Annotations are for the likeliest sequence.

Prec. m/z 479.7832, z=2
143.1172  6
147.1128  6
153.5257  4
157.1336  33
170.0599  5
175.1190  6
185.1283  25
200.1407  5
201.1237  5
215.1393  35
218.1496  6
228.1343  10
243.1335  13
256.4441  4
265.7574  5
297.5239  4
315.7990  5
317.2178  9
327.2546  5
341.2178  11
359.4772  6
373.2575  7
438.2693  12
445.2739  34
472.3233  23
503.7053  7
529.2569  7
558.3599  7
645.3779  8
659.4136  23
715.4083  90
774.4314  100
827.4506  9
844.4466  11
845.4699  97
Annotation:
147.1128	y1 +K
218.1496	y2 +A
317.2178	y3 +V
445.2739	y5 +GA
558.3599	y6 +L
659.4136	y7 +T
774.4314	y8 +D
845.4699	y9 +A
185.1283	b2 +IA
200.1407	y2-18
201.1237	y2-17
157.1336	a2
215.1393	int. TL
228.1343	int. GAV
341.2178	int. LGAV
Plausible peptides:
#1 IADTLGAVAK (99%)
Formula: C42H75N11O14 | Calculated mass: 957.5495 Da | Precursor error: +2.4 ppm | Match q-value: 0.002

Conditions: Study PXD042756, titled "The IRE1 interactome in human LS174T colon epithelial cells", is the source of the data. Species: Homo sapiens. Recorded for this sample: strain: LS174T; material: colon epithelial cell line. Proteins were subjected to digestion with trypsin. MS used: Q Exactive. Note that fragments of known charge are reported as if singly charged.